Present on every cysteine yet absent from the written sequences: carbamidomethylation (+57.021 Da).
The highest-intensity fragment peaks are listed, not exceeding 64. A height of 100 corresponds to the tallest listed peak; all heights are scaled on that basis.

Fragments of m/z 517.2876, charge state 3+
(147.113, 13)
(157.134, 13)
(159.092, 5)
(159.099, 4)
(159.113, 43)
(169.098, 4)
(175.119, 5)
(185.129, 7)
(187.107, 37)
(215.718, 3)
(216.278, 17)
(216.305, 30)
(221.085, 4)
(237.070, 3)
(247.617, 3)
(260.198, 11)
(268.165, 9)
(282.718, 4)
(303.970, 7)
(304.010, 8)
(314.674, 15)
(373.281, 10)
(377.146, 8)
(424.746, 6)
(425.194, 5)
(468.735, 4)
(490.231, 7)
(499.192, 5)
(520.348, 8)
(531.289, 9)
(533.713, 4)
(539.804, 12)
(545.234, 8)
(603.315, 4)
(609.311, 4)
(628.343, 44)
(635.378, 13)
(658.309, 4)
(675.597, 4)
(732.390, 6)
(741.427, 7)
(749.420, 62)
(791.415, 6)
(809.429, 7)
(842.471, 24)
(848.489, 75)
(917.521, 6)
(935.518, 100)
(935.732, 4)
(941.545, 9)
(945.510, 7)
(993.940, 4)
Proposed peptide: IAWTHVTIPENLR [0.99]
Molecular formula: C71H112N20O19
Monoisotopic mass: 1548.8413 Da
Error: -0.2 ppm
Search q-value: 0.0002
From protein: Toll-interacting protein (tollip, Q7ZV43)
Protein positions: 131-143
Organism: Danio rerio
Fragment assignments:
(147.113, 13) = ?
(157.134, 13) = a2
(159.092, 5) = Imm-W
(159.099, 4) = ?
(159.113, 43) = ?
(169.098, 4) = ?
(175.119, 5) = y1
(185.129, 7) = b2
(187.107, 37) = ?
(215.718, 3) = ?
(216.278, 17) = ?
(216.305, 30) = ?
(221.085, 4) = ?
(237.070, 3) = ?
(247.617, 3) = ?
(260.198, 11) = ?
(268.165, 9) = ?
(282.718, 4) = ?
(303.970, 7) = ?
(304.010, 8) = ?
(314.674, 15) = y5++
(373.281, 10) = ?
(377.146, 8) = ?
(424.746, 6) = ?
(425.194, 5) = int WTH
(468.735, 4) = ?
(490.231, 7) = ?
(499.192, 5) = ?
(520.348, 8) = ?
(531.289, 9) = y4
(533.713, 4) = ?
(539.804, 12) = y9++
(545.234, 8) = ?
(603.315, 4) = ?
(609.311, 4) = b5
(628.343, 44) = y5
(635.378, 13) = ?
(658.309, 4) = ?
(675.597, 4) = ?
(732.390, 6) = ?
(741.427, 7) = y6
(749.420, 62) = ?
(791.415, 6) = b7-H2O
(809.429, 7) = b7
(842.471, 24) = y7
(848.489, 75) = ?
(917.521, 6) = ?
(935.518, 100) = ?
(935.732, 4) = ?
(941.545, 9) = y8
(945.510, 7) = ?
(993.940, 4) = ?

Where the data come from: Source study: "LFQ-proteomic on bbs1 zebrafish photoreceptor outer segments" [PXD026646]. Material from Danio rerio was analysed. The sample: material: photoreceptor outer segments (retina); genotype: bbs1 knockout; time: adult, 5 months; extract: sucrose gradient enriched outer segments. The sample was digested using trypsin. The spectra come from Q Exactive HF, and fragmentation was by HCD.